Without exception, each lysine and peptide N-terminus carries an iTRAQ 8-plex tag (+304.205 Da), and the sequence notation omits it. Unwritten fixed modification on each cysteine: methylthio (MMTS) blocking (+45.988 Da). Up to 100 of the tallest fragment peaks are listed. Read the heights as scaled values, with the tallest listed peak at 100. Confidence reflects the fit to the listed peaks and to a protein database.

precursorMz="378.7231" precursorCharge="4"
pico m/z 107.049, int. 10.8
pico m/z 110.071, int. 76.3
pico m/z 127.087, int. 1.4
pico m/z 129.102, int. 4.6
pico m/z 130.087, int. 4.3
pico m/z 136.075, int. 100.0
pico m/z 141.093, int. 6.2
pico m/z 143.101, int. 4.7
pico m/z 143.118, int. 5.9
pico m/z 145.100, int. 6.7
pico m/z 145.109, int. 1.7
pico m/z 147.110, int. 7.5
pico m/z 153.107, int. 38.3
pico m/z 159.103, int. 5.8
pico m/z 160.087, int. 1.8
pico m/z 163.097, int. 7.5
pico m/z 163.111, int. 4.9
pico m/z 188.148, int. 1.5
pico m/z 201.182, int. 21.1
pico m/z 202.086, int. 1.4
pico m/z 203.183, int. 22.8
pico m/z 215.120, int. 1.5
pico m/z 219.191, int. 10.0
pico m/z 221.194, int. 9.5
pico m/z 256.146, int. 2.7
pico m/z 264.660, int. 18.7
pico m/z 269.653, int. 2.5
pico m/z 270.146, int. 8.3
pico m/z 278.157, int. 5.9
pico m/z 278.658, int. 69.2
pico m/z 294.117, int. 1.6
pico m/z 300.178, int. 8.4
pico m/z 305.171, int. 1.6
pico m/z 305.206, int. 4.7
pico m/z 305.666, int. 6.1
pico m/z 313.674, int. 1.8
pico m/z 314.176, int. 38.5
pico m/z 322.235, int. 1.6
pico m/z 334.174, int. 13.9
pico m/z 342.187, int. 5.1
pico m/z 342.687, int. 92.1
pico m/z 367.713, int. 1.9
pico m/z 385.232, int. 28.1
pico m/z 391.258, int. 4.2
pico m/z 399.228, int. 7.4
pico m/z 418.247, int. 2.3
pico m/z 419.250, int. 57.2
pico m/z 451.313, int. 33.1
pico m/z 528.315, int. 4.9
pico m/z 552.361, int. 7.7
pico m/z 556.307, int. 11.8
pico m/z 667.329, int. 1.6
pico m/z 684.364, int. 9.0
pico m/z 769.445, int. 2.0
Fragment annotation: 451.313 is y1, 552.361 is y2, 419.250 is b1, 556.307 is b2, 278.658 is b2++, 314.176 is b3++, 684.364 is b4, 342.687 is b4++, 399.228 is b5++, 269.653 is b2-H2O++, 270.146 is b2-NH3++, 305.171 is b3-H2O++, 305.666 is b3-NH3++, 334.174 is b4-NH3++, 391.258 is a1, 528.315 is a2, 110.071 is imm H, 136.075 is imm Y
Interpretation: NHAGIYTK
Assignment confidence: 99%
PTMs: only the fixed ones
Mass error: -5.6 ppm
Matched intensity: 67%
Order taken from the database: none

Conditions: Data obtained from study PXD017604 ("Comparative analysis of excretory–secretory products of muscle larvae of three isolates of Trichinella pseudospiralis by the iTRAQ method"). The sample was prepared from Trichinella pseudospiralis. ES proteins digested enzymatically, labelled with iTRAQ (113/117 USA, 114/118 AUS, 115/119 RUS), pooled and fractionated; LC-MS/MS on Q Exactive. Conditions of this sample: material: excretory-secretory products of muscle larvae; time: muscle larva stage; isolates mixed: USA, Australia, Russia (2 channels each). Digestion protease: trypsin. Run on Q Exactive.